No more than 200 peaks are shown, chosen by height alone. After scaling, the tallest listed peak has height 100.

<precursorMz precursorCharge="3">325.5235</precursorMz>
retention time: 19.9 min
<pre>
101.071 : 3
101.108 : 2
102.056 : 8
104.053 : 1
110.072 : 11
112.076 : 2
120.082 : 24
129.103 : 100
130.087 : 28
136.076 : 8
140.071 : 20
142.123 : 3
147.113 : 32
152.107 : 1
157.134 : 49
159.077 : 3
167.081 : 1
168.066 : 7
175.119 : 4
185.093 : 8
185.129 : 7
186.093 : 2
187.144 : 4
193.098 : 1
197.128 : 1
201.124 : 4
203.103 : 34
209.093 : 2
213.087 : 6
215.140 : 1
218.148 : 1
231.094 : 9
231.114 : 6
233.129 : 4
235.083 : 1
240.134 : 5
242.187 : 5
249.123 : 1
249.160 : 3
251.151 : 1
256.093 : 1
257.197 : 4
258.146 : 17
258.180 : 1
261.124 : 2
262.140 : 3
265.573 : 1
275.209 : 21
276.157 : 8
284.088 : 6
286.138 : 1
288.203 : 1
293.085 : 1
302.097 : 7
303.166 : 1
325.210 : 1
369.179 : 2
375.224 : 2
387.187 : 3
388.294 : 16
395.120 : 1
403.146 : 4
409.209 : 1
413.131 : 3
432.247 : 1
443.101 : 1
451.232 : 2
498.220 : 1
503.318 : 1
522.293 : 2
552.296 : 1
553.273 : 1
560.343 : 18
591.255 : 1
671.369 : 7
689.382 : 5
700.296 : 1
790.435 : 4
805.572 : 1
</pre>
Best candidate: ALTEGDIKK, confident, 99%
Calculated monoisotopic mass: 973.5444 Da
Explained intensity: 56%
Cleavages seen: 7 of 8
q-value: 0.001
Measured neutral mass: 973.549 Da
Stretches of unproven order: A1-L2
Labelled peaks: 101.11 [imm. K], 102.06 [imm. E], 129.10 [y1-H2O], 130.09 [y1-NH3], 147.11 [y1], 157.13 [a2], 185.13 [b2], 257.20 [y2-H2O], 258.18 [a3], 275.21 [y2], 284.09 [int(EGD-H2O)], 286.14 [int(GDI)], 302.10 [int(EGD)], 388.29 [y3], 403.15 [int(TEGD)], 503.32 [y4], 560.34 [y5], 671.37 [y6-H2O], 689.38 [y6], 790.44 [y7]

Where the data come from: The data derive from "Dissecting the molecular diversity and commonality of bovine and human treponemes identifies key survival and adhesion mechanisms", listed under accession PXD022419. Sample details: material: cell pellet. The digest was prepared with trypsin. MS/MS acquired on Q Exactive.